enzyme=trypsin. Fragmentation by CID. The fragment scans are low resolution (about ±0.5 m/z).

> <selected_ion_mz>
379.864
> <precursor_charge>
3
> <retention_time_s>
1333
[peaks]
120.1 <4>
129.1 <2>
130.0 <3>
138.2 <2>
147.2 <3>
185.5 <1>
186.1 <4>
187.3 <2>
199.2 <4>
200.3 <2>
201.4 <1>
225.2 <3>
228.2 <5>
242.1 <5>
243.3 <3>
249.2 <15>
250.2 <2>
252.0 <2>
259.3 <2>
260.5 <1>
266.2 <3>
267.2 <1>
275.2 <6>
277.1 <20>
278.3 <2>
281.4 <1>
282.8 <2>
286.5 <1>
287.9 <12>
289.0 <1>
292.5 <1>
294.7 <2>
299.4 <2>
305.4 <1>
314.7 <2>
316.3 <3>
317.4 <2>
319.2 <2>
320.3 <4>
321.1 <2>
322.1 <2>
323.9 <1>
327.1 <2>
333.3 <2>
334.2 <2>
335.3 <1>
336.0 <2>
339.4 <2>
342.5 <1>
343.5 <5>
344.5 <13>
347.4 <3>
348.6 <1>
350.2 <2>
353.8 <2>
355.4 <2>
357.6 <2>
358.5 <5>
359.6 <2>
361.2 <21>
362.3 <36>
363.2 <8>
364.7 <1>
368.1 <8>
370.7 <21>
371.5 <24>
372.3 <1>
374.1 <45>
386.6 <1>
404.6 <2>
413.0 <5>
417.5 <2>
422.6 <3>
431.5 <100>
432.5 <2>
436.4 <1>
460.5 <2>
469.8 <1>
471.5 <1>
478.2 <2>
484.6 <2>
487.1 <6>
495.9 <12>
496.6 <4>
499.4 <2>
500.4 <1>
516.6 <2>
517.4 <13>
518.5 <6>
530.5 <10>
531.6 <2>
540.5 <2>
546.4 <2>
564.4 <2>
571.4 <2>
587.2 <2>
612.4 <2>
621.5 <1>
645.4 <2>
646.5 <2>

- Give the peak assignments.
  y1 +K: 147.2
y2 +K: 275.2
y4 +IE: 517.4
y5^2+ +G: 287.9
y8^2+ +TGE: 431.5
y9^2+ +E: 495.9
b2 +FE: 277.1
b5 +TGE: 564.4
a2: 249.2
precursor-H2O^3+: 374.1

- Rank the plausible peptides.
  1. FETGEGIEKK: 95%

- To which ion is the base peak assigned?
  What appears at m/z 431.5 is y8^2+, namely the last 8 residues (TGEGIEKK), charge 2+.

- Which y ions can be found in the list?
  y1, y2, y4, y5, y8 and y9.

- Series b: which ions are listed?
  b2 and b5.